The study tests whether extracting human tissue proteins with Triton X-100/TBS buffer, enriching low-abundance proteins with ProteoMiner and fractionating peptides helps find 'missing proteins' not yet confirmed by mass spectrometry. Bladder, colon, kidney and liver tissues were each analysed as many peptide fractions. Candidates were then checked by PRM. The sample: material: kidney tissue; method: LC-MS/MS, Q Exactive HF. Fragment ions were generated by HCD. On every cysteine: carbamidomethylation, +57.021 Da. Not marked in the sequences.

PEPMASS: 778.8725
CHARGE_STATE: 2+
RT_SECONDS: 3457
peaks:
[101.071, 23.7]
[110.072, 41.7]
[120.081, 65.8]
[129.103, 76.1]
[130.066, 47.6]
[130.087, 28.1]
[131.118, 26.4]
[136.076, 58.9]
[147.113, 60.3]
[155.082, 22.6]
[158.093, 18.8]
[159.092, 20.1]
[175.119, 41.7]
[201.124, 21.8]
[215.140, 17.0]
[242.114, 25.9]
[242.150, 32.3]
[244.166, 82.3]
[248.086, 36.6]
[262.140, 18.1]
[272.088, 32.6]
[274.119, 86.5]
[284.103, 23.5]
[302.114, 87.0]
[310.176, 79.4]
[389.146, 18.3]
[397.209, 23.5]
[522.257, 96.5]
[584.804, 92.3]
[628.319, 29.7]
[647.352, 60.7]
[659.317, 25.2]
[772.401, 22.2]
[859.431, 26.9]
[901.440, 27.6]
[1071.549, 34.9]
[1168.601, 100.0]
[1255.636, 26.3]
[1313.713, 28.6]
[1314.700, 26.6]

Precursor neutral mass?
Applying (m/z − 1.00728) × 2 yields 1555.730 Da.

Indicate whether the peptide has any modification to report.
Negative.

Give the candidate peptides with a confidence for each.
* DWSPGLELHPDYK (99%)

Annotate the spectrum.
imm(H) = 110.072, y1-H2O = 129.103, y1-NH3 = 130.087, imm(Y) = 136.076, y1 = 147.113, internal PG = 155.082, imm(W) = 159.092, internal SPG = 242.114, a2 = 274.119, b2-H2O = 284.103, b2 = 302.114, y2 = 310.176, b3 = 389.146, internal PGLE = 397.209, y4 = 522.257, y10++ = 584.804, y11++ = 628.319, internal PGLELH = 647.352, y5 = 659.317, y6 = 772.401, y7 = 901.440, y9 = 1071.549, y10 = 1168.601, y11 = 1255.636

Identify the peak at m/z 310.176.
The peak at m/z 310.176 is y2: the last 2 residues (YK), charge 1+.

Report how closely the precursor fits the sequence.
m/z (calc) = 778.8726; error = -0.2 ppm.

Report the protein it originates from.
Deoxynucleoside triphosphate triphosphohydrolase SAMHD1 (SAMHD1, Q9Y3Z3), residues 31 to 43.

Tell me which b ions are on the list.
b2 and b3.